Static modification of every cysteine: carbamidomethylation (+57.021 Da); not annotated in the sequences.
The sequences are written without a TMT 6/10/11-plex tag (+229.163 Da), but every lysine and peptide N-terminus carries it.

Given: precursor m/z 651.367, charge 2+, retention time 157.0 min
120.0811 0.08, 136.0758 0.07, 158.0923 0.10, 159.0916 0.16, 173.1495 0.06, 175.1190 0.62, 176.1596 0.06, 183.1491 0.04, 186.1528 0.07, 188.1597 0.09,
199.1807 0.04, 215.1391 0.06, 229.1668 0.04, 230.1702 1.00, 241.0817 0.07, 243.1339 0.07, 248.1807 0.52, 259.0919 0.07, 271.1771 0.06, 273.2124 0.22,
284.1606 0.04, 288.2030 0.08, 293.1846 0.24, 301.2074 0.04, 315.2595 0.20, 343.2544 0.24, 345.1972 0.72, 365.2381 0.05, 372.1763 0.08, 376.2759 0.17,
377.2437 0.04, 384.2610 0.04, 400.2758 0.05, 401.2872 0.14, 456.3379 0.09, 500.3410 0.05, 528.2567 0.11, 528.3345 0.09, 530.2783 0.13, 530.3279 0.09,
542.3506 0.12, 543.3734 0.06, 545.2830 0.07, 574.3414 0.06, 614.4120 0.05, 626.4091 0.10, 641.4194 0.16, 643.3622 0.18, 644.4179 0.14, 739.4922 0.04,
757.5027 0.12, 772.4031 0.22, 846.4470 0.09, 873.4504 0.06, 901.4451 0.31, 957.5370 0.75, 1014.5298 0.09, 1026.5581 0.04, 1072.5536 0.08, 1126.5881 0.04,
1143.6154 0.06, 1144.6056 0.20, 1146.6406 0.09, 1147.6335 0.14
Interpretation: N[+0.9840]GGALEELIR 0.99
Molecular formula: C53[13C]4H97N14[15N]O19
Calculated mass: 1300.7190 Da
Share of listed intensity explained: 49%
Bond coverage: 7 of 9
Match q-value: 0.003
Organism: Homo sapiens
Neutral mass: 1300.719 Da
Order not shown by the fragments: G2-A4
Peak annotations:
mz,ion
230.1702,whole tag
957.5370,y9
345.1972,b1
175.1190,y1
901.4451,b7
772.4031,b6
643.3622,b5
401.2872,y3
530.2783,b4
158.0923,y1-NH3
530.3279,y4
1014.5298,b8
372.1763,int LEE
288.2030,y2
271.1771,y2-NH3
873.4504,a7
384.2610,y3-NH3

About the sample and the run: This sample is of Homo sapiens origin. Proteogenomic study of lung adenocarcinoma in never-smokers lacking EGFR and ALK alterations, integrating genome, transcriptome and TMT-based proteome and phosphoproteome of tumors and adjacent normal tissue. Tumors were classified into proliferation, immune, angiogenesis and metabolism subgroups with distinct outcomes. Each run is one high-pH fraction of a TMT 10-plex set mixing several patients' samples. The proteins had been digested by trypsin. Spectra from Q Exactive, fragmentation method HCD.